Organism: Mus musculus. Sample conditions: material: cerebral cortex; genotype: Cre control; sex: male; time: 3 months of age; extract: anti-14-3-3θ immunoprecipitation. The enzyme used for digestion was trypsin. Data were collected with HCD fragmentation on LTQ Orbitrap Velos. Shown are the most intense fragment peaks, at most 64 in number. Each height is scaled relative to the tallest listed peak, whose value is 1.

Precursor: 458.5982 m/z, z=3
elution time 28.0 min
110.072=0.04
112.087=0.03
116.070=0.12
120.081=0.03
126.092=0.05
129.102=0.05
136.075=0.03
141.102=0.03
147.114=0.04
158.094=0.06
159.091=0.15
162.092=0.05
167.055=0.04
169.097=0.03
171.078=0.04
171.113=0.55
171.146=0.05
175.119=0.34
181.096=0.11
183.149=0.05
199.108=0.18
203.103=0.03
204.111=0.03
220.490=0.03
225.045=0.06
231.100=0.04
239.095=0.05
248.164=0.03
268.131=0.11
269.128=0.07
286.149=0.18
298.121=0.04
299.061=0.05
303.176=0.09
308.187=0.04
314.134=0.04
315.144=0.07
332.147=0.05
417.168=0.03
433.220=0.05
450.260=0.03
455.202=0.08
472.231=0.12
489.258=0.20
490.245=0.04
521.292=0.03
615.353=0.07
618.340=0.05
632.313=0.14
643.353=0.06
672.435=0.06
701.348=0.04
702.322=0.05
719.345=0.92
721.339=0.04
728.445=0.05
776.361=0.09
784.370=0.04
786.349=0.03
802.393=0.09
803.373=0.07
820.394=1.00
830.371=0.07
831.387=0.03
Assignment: [Acetyl]-FSRPLLPATTTK (prob. 35%); else something unlisted (prob. 65%)
Measured neutral mass: 1372.773 Da
What each peak is:
  147.114 y1
  248.164 y2
  450.260 y4
  521.292 y5
  618.340 y6
  433.220 b3
  643.353 b5
  129.102 y1-H2O
  116.070 y2-NH3^2+
  162.092 a1
  112.087 immonium R-NH3
  120.081 immonium F